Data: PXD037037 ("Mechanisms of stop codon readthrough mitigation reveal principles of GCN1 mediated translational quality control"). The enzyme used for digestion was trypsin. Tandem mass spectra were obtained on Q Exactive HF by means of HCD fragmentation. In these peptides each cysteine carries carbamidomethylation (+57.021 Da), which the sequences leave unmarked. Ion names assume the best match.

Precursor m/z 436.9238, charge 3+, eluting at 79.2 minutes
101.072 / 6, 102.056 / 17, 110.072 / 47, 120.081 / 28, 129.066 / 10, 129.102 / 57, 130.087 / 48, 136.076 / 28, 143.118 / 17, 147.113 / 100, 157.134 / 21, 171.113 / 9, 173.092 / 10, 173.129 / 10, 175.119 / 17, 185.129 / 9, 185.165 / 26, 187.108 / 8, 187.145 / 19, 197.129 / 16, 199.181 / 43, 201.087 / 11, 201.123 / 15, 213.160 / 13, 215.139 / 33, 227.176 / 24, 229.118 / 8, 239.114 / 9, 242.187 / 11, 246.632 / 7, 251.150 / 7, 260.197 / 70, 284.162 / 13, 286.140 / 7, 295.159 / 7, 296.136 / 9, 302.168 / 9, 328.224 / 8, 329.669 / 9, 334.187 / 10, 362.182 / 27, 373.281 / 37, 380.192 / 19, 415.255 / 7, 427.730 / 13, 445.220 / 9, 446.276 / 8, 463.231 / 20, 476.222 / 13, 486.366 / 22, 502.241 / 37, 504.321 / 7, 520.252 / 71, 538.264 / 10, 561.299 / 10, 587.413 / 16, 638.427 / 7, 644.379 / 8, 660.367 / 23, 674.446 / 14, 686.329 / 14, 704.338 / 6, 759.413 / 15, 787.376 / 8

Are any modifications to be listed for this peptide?
No modifications to list.

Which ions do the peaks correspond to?
102.056: a1, 110.072: imm. H, 129.102: y1-H2O, 130.087: y1-NH3, 147.113: y1, 187.145: y3++, 199.181: int(LI-CO), 215.139: a2, 227.176: int(LI), 239.114: int(HT), 242.187: y2-H2O, 251.150: int(IH), 260.197: y2, 286.140: int(PST), 296.136: int(HTG), 328.224: int(TLI), 362.182: b3-H2O, 373.281: y3, 380.192: b3, 415.255: int(STLI), 463.231: b4-H2O, 486.366: y4, 520.252: b5-H2O, 538.264: b5, 587.413: y5, 674.446: y6, 704.338: b7-H2O

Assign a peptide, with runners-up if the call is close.
1. EIHTGPSTLIIK [0.99]